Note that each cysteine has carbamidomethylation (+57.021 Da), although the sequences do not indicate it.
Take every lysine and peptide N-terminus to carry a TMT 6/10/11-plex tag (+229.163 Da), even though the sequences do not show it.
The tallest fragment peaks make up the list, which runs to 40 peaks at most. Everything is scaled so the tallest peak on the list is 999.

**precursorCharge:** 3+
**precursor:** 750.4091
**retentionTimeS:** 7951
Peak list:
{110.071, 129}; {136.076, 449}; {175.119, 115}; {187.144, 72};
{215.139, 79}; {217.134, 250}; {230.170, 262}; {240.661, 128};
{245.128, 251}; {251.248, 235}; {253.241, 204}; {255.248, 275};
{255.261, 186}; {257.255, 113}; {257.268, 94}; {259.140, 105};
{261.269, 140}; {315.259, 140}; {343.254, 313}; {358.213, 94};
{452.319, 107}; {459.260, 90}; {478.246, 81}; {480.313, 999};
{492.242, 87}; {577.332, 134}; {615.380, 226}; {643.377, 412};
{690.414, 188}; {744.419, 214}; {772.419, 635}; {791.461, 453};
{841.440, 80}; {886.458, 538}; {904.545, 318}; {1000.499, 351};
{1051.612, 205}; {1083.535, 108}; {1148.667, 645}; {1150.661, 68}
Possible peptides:
1. IHYENNTPFLTITSITR: 99%
Elemental formula: C99[13C]4H162N25[15N]O30; Precursor error: -0.0 ppm; Share of listed intensity explained: 85%; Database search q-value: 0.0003; Order not shown by the fragments: T13-T16
Peaks accounted for: 175.119 (y_1); 577.332 (y_5); 690.414 (y_6); 791.461 (y_7); 904.545 (y_8); 1051.612 (y_9); 1148.667 (y_10); 343.254 (b_1); 480.313 (b_2); 240.661 (b_2++); 643.377 (b_3); 772.419 (b_4); 886.458 (b_5); 1000.499 (b_6); 259.140 (y_2-NH3); 459.260 (y_4-NH3); 492.242 (b_6-NH3++); 1083.535 (b_7-H2O); 315.259 (a_1); 452.319 (a_2); 615.380 (a_3); 744.419 (a_4); 187.144 (int. LT-CO); 215.139 (int. LT); 217.134 (int. PF-CO); 245.128 (int. PF); 358.213 (int. PFL); 110.071 (immonium H); 136.076 (immonium Y); 230.170 (whole tag)

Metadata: Sample species: Cyprinodon variegatus. The proteins had been digested by trypsin. The peptides were measured on LTQ Orbitrap Elite.